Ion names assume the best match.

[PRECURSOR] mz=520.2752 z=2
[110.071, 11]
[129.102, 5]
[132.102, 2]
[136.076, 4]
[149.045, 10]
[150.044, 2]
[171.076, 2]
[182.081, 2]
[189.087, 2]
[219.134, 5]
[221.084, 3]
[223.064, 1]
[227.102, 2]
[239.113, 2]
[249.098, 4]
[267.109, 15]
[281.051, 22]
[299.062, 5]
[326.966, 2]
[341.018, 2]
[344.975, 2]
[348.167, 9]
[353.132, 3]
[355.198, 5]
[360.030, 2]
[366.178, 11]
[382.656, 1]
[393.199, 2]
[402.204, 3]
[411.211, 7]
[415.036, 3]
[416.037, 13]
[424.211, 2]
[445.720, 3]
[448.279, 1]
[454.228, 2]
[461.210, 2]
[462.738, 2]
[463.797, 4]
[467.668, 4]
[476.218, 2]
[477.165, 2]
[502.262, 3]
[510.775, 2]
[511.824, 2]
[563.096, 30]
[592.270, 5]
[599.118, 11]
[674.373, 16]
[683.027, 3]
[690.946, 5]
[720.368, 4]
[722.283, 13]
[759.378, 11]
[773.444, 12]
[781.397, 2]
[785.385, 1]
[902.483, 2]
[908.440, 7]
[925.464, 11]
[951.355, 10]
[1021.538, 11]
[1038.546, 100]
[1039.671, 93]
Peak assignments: 132.102: y1 | 219.134: y2 | 448.279: y4 | 674.373: y6 | 773.444: y7 | 902.483: y8 | 267.109: b2 | 366.178: b3 | 592.270: b5 | 720.368: b6 | 411.211: b7(2+) | 908.440: b8 | 249.098: b2-18 | 348.167: b3-18 | 402.204: b7-18(2+) | 445.720: b8-18(2+) | 239.113: a2 | 355.198: internal-PEK | 110.071: imm(H)
Best candidate: HEVPEKTSI
P(correct): 99%
PTMs: none
Elemental formula: C45H74N12O16
Precursor error: +1.2 ppm
Explained intensity: 23%
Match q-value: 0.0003
Source protein: Centrosomal protein of 78 kDa (CEP78, Q5JTW2)
Protein's organism: Homo sapiens
Observed mass: 1038.536 Da

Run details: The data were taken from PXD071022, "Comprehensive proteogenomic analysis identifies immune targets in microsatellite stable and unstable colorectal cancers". This one is from Homo sapiens. No protease was added before measurement. Recorded on Orbitrap Ascend.